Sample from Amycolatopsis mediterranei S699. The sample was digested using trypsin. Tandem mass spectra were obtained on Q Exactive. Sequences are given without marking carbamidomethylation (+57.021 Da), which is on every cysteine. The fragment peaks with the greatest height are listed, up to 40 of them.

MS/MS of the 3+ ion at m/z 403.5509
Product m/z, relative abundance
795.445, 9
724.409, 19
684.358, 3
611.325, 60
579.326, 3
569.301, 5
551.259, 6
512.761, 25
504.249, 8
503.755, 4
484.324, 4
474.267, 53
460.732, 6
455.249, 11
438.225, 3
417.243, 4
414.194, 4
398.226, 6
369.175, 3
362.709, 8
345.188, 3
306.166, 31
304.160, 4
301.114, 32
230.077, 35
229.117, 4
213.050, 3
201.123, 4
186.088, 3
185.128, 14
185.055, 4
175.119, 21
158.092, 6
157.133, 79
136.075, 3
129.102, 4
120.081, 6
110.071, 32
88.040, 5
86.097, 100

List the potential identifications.
1. ALDNALHGIER (0.99)

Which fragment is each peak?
{"imm L/I": 86.097, "imm D": 88.040, "imm H": 110.071, "a2": 157.133, "y1-NH3": 158.092, "y1": 175.119, "b2": 185.128, "int. NA": 186.088, "int. LD-CO": 201.123, "int. LD": 229.117, "int. DN": 230.077, "int. DNA": 301.114, "y2": 304.160, "y5++": 306.166, "y6++": 362.709, "y7++": 398.226, "b4": 414.194, "y3": 417.243, "y8++": 455.249, "y4": 474.267, "y9-H2O++": 503.755, "y9-NH3++": 504.249, "y9++": 512.761, "y10++": 569.301, "y5": 611.325, "y6": 724.409, "y7": 795.445}

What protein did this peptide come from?
Pyridoxine/pyridoxamine 5'-phosphate oxidase (pdxH, A0A9R0P6F0), residues 161 to 171.

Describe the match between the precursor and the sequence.
Since the calculated m/z is 403.5509, the error works out to -0.1 ppm.

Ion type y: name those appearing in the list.
y1, y2, y3, y4, y5, y6, y7, y8, y9 and y10.